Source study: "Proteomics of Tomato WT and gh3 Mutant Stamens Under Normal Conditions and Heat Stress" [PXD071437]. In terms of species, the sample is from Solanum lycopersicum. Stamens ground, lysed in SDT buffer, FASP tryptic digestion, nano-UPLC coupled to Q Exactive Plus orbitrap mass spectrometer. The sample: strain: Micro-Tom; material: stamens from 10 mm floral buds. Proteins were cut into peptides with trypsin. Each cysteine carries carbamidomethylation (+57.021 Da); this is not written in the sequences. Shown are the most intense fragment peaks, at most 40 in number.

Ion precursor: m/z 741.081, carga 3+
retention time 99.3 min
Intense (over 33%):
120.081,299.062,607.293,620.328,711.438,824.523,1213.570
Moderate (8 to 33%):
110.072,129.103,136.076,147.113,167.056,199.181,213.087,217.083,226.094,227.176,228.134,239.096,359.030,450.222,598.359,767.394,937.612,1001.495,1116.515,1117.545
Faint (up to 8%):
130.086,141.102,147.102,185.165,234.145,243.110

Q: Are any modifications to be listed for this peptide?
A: No, there is none to report.

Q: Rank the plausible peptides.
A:
- KGEVALLIIAPDYAFGLSESK: very likely, 90%

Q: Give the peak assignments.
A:
Imm-F 120.081
y(1)-H2O 129.103
y(1)-NH3 130.086
Imm-Y 136.076
y(1) 147.113
int(LL-CO) 199.181
int(PD) 213.087
int(SE) 217.083
int(LL) 227.176
y(2) 234.145
y(4) 450.222
b(6) 598.359
y(11)++ 607.293
y(6) 620.328
b(7) 711.438
y(7) 767.394
b(8) 824.523
b(9) 937.612
y(9) 1001.495
y(10) 1116.515
y(11) 1213.570

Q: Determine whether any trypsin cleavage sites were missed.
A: 1 missed: after K1.